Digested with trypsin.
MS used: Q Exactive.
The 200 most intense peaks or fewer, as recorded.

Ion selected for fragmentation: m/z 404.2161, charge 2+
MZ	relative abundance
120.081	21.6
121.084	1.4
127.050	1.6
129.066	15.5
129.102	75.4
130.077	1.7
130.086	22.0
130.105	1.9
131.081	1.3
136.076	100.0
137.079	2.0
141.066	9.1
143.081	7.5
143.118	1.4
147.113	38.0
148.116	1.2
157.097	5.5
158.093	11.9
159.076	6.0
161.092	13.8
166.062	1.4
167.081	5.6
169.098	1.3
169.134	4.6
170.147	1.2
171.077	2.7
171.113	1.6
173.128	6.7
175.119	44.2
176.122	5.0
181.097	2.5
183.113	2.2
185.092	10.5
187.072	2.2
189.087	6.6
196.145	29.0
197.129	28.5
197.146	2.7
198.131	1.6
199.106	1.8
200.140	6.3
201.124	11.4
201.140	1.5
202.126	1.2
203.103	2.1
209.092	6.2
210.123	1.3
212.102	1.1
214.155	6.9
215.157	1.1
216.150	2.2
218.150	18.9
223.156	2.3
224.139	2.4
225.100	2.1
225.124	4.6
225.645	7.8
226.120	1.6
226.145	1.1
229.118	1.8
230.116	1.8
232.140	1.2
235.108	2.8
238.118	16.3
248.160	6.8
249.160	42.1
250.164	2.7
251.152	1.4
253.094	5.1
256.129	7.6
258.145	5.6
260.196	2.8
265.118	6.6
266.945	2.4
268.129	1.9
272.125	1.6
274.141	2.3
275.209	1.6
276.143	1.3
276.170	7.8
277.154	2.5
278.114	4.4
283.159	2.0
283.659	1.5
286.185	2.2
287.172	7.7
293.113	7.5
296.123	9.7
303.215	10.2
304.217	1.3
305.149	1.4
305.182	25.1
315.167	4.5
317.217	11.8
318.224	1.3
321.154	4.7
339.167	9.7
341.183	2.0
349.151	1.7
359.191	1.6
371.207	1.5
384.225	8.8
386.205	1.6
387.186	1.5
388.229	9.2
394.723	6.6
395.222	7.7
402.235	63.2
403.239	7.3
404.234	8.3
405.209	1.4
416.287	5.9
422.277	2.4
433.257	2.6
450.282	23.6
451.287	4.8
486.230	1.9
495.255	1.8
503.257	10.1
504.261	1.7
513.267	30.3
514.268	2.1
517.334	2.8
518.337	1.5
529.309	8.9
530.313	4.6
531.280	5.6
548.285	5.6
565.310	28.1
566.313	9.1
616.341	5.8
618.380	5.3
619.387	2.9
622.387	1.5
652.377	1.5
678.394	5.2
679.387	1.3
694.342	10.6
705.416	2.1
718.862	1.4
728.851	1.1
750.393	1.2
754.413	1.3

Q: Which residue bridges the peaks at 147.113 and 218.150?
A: The peaks are 71.037 apart, matching alanine (A) with residue mass 71.037.

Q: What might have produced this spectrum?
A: LYEPSAK
Chance of being right: 99%
Also possible: nothing close

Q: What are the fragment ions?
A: {"129.102": "y1-H2O", "130.086": "y1-NH3", "130.105": "y1-H2O M+1", "136.076": "imm Y", "137.079": "imm Y M+1", "147.113": "y1", "148.116": "y1 M+1", "200.140": "y2-H2O", "201.124": "y2-NH3", "202.126": "y2-NH3 M+1", "218.150": "y2", "238.118": "internal-PSA-H2O", "249.160": "a2", "250.164": "a2 M+1", "256.129": "internal-PSA", "277.154": "b2", "287.172": "y3-H2O", "305.182": "y3", "384.225": "y4-H2O", "402.235": "y4", "403.239": "y4 M+1", "513.267": "y5-H2O", "514.268": "y5-H2O M+1", "531.280": "y5", "694.342": "y6"}

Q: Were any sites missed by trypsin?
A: Missed sites: 0.